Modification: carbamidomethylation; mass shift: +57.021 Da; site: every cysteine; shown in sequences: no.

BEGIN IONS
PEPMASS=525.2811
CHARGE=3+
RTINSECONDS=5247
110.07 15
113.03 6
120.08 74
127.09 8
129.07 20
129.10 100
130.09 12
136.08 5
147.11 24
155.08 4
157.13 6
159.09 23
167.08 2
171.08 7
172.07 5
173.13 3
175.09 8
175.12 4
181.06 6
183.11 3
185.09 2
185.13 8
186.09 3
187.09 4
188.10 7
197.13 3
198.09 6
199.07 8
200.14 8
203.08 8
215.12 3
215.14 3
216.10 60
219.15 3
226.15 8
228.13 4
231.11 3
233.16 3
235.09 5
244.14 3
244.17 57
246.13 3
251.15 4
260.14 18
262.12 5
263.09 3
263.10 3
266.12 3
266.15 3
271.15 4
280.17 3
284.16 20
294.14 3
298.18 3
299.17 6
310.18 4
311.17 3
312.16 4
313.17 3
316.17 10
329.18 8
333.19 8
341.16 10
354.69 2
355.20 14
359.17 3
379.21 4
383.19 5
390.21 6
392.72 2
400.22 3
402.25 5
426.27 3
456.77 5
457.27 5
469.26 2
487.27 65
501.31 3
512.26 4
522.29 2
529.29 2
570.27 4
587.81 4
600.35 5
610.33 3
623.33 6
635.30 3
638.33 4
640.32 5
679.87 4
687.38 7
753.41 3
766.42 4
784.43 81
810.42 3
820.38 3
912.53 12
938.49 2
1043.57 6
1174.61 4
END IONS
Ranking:
1) TNLAMMKPSLPGWK (near certain, 99%)
Mods: none | Elemental formula: C71H116N18O18S2 | Precursor mass error: +3.7 ppm | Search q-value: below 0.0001 | Source protein: phosphoenolpyruvate carboxykinase (GTP) (pck2, A0A8C4DW15) | Residues: 321-334 | Organism: Dicentrarchus labrax | Precursor neutral mass: 1572.821 Da | Order not fixed by the main ion series: T1-N2
Fragment annotation:
129.10	y1-H2O
784.43	y7
487.27	y4
216.10	b2
147.11	y1
159.09	W immonium
260.14	internal-MK
355.20	internal-SLPG
912.53	y8
130.09	y1-NH3
316.17	y2-NH3
341.16	internal-PGW
199.07	b2-NH3
329.18	b3
226.15	internal-KP
175.09	internal-AM-CO
185.13	internal-LA
127.09	internal-PG-CO
203.08	internal-AM
333.19	y2
200.14	internal-NL-CO
687.38	y6
188.10	a2
623.33	y11(2+)
1043.57	y9
157.13	internal-LA-CO
198.09	b2-H2O
299.17	internal-NLA
390.21	y3
235.09	internal-MM-CO
457.27	y8(2+)+i
456.77	y8(2+)
383.19	b4-NH3
600.35	y5
228.13	internal-NL
638.33	internal-PSLPGW
587.81	y10(2+)
766.42	y7-H2O
155.08	internal-PG
679.87	y12(2+)
312.16	b3-NH3
1174.61	y10
244.14	y4(2+)
311.17	b3-H2O
280.17	internal-PSL-H2O
298.18	internal-PSL
263.09	internal-MM
400.22	b4
426.27	internal-KPSL
167.08	internal-PS-H2O
185.09	internal-PS
469.26	y4-H2O
522.29	y9(2+)
392.72	y7(2+)

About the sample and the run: The biological material was derived from Dicentrarchus labrax. The proteins had been digested by trypsin. Note that the instrument was Q Exactive.